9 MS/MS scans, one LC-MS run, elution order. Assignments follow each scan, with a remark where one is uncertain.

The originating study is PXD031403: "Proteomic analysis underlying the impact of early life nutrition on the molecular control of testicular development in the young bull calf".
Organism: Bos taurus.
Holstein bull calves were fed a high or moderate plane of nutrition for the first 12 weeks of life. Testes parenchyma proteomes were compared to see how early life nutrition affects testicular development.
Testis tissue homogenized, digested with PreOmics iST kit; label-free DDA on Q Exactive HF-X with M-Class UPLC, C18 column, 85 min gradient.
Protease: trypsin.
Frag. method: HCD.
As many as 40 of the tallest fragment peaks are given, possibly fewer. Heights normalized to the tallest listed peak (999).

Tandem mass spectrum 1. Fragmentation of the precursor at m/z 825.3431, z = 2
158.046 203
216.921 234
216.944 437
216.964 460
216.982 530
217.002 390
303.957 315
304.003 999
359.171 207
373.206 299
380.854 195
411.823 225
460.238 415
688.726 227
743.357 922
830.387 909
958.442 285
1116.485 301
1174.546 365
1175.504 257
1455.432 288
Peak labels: 373.206 y3 +PEK; 460.238 y4 +S; 743.357 y7 +PAD; 830.387 y8 +S; 958.442 y9 +Q
What it could be:
#1 GEDSSSEQSPADSPEK - 90%
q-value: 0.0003
Stretches of unproven order: G1-E7, P10-D12, P14-K16

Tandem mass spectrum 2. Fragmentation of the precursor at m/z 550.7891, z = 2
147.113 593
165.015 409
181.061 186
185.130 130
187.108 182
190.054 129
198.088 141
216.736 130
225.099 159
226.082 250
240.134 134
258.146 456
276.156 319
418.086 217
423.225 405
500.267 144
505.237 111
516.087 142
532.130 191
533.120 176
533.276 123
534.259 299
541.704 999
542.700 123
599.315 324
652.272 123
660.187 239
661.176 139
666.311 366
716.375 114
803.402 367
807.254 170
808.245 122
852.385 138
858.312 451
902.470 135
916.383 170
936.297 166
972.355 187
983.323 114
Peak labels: 716.375 y7; 803.402 y8 +S; 902.470 y9 +V; 500.267 y10 2+ +P
What it could be:
#1 TPVSGQAGEVR - 90%
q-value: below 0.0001
Stretches of unproven order: G5-R11

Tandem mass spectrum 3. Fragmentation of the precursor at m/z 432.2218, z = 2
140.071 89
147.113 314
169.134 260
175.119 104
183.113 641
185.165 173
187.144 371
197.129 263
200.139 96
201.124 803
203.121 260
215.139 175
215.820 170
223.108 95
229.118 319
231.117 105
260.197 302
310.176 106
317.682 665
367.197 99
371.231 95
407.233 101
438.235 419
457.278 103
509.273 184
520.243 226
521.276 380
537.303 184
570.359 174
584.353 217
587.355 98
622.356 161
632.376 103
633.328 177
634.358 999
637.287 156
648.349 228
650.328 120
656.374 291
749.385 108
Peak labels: 147.113 y1 +K; 520.243 y4 +PM[+15.9949]E; 633.328 y5 +L; 231.117 b2 +MV; 203.121 a2
What it could be:
#1 MVLPM[+15.9949]EK - 90%
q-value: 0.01
Stretches of unproven order: M1-V2, P4-E6

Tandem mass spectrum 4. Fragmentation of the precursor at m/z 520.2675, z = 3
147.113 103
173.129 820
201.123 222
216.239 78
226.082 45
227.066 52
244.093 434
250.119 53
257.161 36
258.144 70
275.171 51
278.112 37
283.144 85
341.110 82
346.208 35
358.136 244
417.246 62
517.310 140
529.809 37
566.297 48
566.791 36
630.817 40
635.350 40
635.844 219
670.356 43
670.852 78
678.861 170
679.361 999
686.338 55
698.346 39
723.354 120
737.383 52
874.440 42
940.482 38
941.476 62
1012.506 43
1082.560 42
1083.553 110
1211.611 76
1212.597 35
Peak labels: 147.113 y1 +K; 737.383 y6; 874.440 y7 +H; 566.297 y10 2+ +SGL; 630.817 y11 2+ +E; 723.354 y13 2+ +GQ; 686.338 y12-NH3 2+
What it could be:
#1 LGQESGLHSFEQVK - 75%
#2 LGQESGLHSFEVQK - 10%

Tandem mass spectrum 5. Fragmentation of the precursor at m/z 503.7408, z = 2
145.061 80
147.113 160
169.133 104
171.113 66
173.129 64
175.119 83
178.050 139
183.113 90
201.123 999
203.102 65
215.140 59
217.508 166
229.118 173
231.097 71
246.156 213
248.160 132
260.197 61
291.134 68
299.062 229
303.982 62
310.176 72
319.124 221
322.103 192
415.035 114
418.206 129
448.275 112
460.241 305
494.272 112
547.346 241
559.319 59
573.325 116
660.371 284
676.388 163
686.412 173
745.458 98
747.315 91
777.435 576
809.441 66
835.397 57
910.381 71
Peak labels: 175.119 y1 +R; 246.156 y2 +A; 559.319 y5 +VVD; 660.371 y6 +T; 319.124 a2
What it could be:
#1 C[+57.0215]WTVVDAR - 90%
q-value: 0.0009
Stretches of unproven order: C1-W2, V4-D6

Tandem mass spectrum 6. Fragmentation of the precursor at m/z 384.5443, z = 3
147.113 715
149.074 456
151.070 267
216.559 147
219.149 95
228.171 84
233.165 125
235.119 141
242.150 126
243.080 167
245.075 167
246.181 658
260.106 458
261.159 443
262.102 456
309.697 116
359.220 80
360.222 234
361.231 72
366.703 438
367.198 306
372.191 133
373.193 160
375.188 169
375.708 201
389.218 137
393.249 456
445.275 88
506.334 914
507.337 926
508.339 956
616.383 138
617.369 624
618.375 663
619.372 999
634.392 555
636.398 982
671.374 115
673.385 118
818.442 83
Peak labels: 147.113 y1 +K; 445.275 y4 +IGQ; 671.374 y6 +PE; 818.442 y7 +F
What it could be:
#1 VPHFPEIGQK - 80%
#2 ENKYRGSAVK - 5%

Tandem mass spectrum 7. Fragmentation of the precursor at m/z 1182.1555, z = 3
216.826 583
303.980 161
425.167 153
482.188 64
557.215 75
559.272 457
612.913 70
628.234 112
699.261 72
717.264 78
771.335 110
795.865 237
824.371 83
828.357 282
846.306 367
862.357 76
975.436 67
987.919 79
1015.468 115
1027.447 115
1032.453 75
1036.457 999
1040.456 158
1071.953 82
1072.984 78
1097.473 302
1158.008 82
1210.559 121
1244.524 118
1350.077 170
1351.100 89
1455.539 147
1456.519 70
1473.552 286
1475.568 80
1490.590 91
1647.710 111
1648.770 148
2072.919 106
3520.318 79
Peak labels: 559.272 y5; 1040.456 y10; 1097.473 y11 +G; 1210.559 y12 +L; 795.865 y16 2+; 824.371 y17 2+ +G; 987.919 y20 2+ +PDD; 1036.457 y21 2+ +P; 1158.008 y24 2+ +GDA; 1350.077 y28 2+; 717.264 b10; 846.306 b11 +E; 1473.552 b18; 1027.447 y21-H2O 2+; 699.261 b10-H2O; 1455.539 b18-H2O; 425.167 PPDD internal; 482.188 PPDDG internal; 557.215 PSEAGD internal
What it could be:
#1 GGGGGGGDMAEPSEAGDAPPDDGPPGELGPDGPDGPEEK - 90%
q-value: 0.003
Stretches of unproven order: G1-A10, P12-A15, G16-A18, P20-D22, P24-E27, P30-D34, G35-K39

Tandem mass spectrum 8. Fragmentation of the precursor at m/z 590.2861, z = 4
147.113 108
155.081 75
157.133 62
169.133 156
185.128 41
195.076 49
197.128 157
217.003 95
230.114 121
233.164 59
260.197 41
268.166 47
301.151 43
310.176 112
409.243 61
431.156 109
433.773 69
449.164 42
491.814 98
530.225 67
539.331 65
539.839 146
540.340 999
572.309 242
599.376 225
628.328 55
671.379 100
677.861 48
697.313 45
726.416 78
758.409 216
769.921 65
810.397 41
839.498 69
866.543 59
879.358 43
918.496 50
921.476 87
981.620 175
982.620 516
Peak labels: 147.113 y1 +K; 879.358 y7; 185.128 b2 +AL; 157.133 a2
What it could be:
#1 ALC[+57.0215]NHEVTVTAIGIGDM[+15.9949]FHEK - 60%

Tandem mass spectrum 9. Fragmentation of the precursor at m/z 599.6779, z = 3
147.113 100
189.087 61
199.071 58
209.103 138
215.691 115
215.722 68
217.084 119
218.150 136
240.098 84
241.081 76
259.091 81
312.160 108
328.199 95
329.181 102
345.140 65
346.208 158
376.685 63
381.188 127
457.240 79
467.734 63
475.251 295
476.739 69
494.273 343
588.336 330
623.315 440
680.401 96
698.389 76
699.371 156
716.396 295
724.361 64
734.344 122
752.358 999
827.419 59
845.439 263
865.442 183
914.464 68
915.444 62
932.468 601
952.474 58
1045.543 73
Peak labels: 147.113 y1 +K; 680.401 y6
What it could be:
#1 LEEAHPTLIIPPLPEK - 60%
Probably mixed in: HATALEELSEQLEQAK, charge 3, m/z 599.64; its peaks: 209.103 b2; 218.150 y2; 346.208 y3; 381.188 b4; 475.251 y4; 494.273 b5; 588.336 y5; 623.315 b6; 716.396 y6; 752.358 b7; 845.439 y7; 865.442 b8; 932.468 y8; 952.474 b9